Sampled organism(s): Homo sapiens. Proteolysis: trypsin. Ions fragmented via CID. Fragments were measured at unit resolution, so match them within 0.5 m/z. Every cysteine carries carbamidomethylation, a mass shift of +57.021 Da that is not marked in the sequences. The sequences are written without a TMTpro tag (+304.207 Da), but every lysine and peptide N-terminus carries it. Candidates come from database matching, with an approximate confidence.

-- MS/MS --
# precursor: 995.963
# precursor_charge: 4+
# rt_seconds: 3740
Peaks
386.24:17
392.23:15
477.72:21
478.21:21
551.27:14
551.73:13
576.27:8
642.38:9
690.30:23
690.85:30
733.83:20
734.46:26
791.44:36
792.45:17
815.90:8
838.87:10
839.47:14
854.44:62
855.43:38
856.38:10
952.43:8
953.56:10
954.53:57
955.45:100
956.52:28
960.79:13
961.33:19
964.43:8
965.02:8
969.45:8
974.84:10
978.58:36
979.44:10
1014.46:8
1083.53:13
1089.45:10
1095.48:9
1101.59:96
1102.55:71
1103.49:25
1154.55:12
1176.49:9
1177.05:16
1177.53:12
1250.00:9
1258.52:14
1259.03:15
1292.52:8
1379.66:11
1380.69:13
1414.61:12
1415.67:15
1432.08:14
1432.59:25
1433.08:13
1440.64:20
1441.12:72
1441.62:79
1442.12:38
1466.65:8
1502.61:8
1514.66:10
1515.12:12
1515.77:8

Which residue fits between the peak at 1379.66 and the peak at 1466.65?
The step is 86.99; serine (S) has residue mass 87.03 and matches it.

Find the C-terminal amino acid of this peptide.
Residue: arginine (R).

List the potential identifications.
SPSSQYFPSNNYQQQQYYSPQAQTPDQQPNR
Confidence: firm
Other contenders: none found

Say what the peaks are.
386.24 is y(3) | 642.38 is y(5) | 854.44 is y(7) | 955.45 is y(8) | 1083.53 is y(9) | 1154.55 is y(10) | 1379.66 is y(12) | 1466.65 is y(13) | 733.83 is y(13)^2+ | 1089.45 is y(18)^2+ | 1441.12 is y(24)^2+ | 1514.66 is y(25)^2+ | 392.23 is b(1) | 576.27 is b(3) | 791.44 is b(5) | 954.53 is b(6) | 1101.59 is b(7) | 1177.05 is b(17)^2+ | 1292.52 is b(19)-H2O^2+ | 792.45 is b(5) 13C | 855.43 is y(7) 13C | 956.52 is y(8) 13C | 1102.55 is b(7) 13C

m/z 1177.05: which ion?
That's b(17)^2+ at m/z 1177.05, in other words the first 17 residues (SPSSQYFPSNNYQQQQY), charge 2+.